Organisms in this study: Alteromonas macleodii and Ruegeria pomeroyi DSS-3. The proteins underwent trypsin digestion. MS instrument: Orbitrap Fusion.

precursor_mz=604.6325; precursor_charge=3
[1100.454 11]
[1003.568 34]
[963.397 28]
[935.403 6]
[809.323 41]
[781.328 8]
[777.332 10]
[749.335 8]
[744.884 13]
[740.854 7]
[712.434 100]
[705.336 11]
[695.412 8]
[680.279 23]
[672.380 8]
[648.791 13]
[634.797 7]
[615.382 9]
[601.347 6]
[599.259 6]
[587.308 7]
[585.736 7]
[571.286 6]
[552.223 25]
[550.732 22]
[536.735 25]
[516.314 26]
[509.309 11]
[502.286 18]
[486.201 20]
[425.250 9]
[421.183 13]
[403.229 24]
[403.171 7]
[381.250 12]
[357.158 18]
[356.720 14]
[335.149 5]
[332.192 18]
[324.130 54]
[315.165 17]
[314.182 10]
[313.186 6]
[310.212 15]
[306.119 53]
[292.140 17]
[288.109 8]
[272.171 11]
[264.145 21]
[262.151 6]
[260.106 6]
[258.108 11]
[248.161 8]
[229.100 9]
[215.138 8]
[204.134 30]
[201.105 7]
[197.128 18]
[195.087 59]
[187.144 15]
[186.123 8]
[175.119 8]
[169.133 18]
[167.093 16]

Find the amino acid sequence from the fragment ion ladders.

Neutral mass 1810.876 Da (precursor m/z 604.6325, 3+).

y ions: C-terminus first, starting mass water plus a proton (19.018):
y2 204.134: +185.116 = perhaps G + K (order unknown)
y3 332.192: +128.058 = Q
y4 403.229: +71.037 = A
y5 516.314: +113.085 = L/I
y6 615.382: +99.068 = V
y7 712.434: +97.052 = P
y ion 1003.568: +291.134 = perhaps Q + Y (order unknown)
Subtract the last y ion from the whole peptide (MH+): 808.31 = an open gap

Beginning at a proton (1.007), read the b ions from the N-terminus:
b2 195.087: +194.080 = perhaps G + H (order unknown)
b3 324.130: +129.043 = E
b4 421.183: +97.053 = P
b5 552.223: +131.040 = M
b6 680.279: +128.056 = Q
b7 809.323: +129.044 = E
b9 963.397: +154.074 = perhaps G + P (order unknown)
b10 1100.454: +137.057 = H

The steps fix <194.080>EPMQE<154.074>HPVLAQ<185.116>, where a mass stands for residues that they leave open. L is written for L/I.

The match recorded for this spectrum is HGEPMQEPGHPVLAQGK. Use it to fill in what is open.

The gap of 194.080 is HG, calculated 194.080.
The gap of 154.074 is PG, calculated 154.074.
The gap of 185.116 is GK, calculated 185.116.
Its calculated mass is 1810.878 Da, and the precursor gives 1810.876.

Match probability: 99%
Assignments: 167.09 a2; 169.13 internal PV-CO; 186.12 y2-H2O; 195.09 b2; 197.13 internal PV; 201.11 internal PM-CO; 204.13 y2; 229.10 internal PM; 258.11 internal QE; 260.11 internal MQ; 292.14 internal PGH; 306.12 b3-H2O; 310.21 internal PVL; 313.19 internal LAQ; 314.18 y3-H2O; 315.17 y3-NH3; 324.13 b3; 332.19 y3; 356.72 y7++; 357.16 internal PMQ; 381.25 internal PVLA; 403.17 b4-H2O; 403.23 y4; 421.18 b4; 425.25 y8++; 486.20 internal EPMQ; 502.29 y10++; 509.31 internal PVLAQ; 516.31 y5; 550.73 b10++; 552.22 b5; 599.26 b11++; 601.35 internal PGHPVL; 615.38 y6; 648.79 b12++; 680.28 b6; 695.41 y7-NH3; 705.34 b13++; 712.43 y7; 740.85 b14++; 744.88 y14++; 781.33 a7; 809.32 b7; 935.40 a9; 963.40 b9; 1003.57 y10; 1100.45 b10